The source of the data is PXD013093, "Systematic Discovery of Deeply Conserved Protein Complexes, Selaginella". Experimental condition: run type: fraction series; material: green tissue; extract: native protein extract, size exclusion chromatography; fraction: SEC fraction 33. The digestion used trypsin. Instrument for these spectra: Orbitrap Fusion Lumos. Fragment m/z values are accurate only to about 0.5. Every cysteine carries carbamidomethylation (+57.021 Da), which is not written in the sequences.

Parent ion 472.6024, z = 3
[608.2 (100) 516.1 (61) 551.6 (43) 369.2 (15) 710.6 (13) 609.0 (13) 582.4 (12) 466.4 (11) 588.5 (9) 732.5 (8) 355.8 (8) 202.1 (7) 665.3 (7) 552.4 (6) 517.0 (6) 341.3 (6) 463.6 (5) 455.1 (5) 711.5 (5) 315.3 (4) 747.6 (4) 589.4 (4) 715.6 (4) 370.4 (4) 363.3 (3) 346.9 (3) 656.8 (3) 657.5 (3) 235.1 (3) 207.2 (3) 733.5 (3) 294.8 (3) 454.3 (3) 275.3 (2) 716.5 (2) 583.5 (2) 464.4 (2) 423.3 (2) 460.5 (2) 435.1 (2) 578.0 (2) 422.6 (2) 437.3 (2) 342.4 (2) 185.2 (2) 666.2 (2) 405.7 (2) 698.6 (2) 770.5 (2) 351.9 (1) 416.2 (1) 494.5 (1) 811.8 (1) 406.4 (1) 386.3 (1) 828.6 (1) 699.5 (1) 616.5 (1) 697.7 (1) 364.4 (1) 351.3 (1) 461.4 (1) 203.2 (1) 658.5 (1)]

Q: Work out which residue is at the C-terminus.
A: Lysine [K].

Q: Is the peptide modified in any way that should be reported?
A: No.

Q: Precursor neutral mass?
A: Applying (m/z − 1.00728) × 3 yields 1414.785 Da.

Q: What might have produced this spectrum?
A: SNLAVMVIPTDKK, probability 99%

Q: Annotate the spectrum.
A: 202.1 b_2, 275.3 y_2, 315.3 b_3, 369.2 b_4-NH3, 370.4 b_4-NH3 isotope, 463.6 b_9++, 466.4 y_8++, 516.1 y_9++, 551.6 y_10++, 588.5 y_5, 589.4 y_5 isotope, 608.2 y_11++, 715.6 b_7

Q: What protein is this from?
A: 23 kDa subunit of oxygen evolving system of photosystem II (SELMODRAFT_136349, D8TBL6), residues 90 to 102 (not unique: other genes encoding it, 1).

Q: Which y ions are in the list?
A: y2, y5, y8, y9, y10 and y11.

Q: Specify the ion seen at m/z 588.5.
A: At m/z 588.5: y_5, corresponding to the last 5 residues (PTDKK), charge 1+.

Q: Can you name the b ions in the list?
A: b2, b3, b7 and b9.